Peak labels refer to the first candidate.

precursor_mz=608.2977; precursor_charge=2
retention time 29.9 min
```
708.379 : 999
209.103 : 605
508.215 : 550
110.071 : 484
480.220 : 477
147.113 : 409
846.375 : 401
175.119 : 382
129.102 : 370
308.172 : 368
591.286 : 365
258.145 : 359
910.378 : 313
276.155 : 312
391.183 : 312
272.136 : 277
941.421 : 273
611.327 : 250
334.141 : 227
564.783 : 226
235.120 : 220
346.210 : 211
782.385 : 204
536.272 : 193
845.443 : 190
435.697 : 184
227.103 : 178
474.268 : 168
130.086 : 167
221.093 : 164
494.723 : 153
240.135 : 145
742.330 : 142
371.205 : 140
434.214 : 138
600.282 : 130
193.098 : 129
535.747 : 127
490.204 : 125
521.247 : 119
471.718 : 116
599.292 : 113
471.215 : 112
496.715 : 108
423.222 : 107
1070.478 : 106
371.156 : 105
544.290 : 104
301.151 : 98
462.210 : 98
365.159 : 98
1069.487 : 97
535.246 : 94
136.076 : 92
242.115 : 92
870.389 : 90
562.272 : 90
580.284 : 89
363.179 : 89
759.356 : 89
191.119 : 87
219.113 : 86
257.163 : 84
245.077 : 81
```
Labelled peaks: 110.071 (immonium H); 129.102 (y(1)-H2O); 130.086 (y(1)-NH3); 147.113 (y(1)); 227.103 (int(PE)); 235.120 (int(HP)); 242.115 (b(3)); 257.163 (y(2)-H2O); 258.145 (y(2)-NH3); 346.210 (y(3)); 363.179 (int(PHQ)); 371.156 (b(4)); 423.222 (y(7)²⁺); 434.214 (int(PHQA)); 435.697 (b(8)²⁺); 462.210 (b(9)-H2O²⁺); 471.215 (b(9)²⁺); 471.718 (b(9)²⁺+i); 474.268 (y(4)); 480.220 (a(5)); 490.204 (b(5)-H2O); 508.215 (b(5)); 535.246 (b(10)²⁺); 536.272 (y(9)²⁺); 562.272 (int(PHQAQ)); 564.783 (y(10)²⁺); 599.292 (parent-H2O²⁺); 611.327 (y(5)); 708.379 (y(6)); 742.330 (b(7)); 845.443 (y(7)); 870.389 (b(8)); 941.421 (b(9)); 1069.487 (b(10))
Suggested sequence: SGPEHPHQAQK
Probability correct: 0.99
Elemental formula: C51H78N18O17; Intensity explained: 56%; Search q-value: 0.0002; Protein match: Large ribosomal subunit protein uL13 (rplM, A0A857DFT7); Order not fixed by the main ion series: none

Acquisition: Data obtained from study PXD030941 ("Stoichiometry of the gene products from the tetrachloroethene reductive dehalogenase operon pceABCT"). Sample origin: Dehalobacter restrictus. Enzymatic digestion was performed using trypsin. Acquired on Orbitrap Exploris 480 with HCD.